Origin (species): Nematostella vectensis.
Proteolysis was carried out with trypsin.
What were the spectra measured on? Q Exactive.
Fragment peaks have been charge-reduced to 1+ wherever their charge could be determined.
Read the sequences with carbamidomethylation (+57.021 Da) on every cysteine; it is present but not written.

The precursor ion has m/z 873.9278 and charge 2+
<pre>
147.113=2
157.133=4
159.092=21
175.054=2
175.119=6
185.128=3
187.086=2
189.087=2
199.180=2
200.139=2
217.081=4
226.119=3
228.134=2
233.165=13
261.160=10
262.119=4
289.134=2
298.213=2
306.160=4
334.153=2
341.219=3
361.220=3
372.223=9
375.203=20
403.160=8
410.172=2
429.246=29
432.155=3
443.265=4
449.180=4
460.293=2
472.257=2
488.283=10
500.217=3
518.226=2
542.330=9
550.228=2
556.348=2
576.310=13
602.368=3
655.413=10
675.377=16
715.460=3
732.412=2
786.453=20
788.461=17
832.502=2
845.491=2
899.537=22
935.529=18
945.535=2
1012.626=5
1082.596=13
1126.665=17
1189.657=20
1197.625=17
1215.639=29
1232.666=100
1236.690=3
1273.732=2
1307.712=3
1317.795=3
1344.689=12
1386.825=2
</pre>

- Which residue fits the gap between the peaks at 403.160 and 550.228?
  A difference of 147.068 is observed; it matches phenylalanine (F), residue mass 147.068.

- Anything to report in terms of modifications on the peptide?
  None to report.

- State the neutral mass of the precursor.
  Using (m/z − 1.00728) × 2, the mass is 1745.841 Da.

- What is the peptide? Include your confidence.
  SEWFDFFIVSQSVR [99%]

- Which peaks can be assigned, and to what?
  159.092 -> imm(W) | 935.529 -> y8 | 1197.625 -> y10 | 788.461 -> y7 | 675.377 -> y6 | 1082.596 -> y9 | 576.310 -> y5 | 1344.689 -> y11 | 403.160 -> b3 | 175.119 -> y1 | 217.081 -> b2 | 449.180 -> int. WFD | 361.220 -> y3 | 189.087 -> a2 | 550.228 -> b4 | 410.172 -> int. FDF

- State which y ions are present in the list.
  y1, y3, y5, y6, y7, y8, y9, y10 and y11.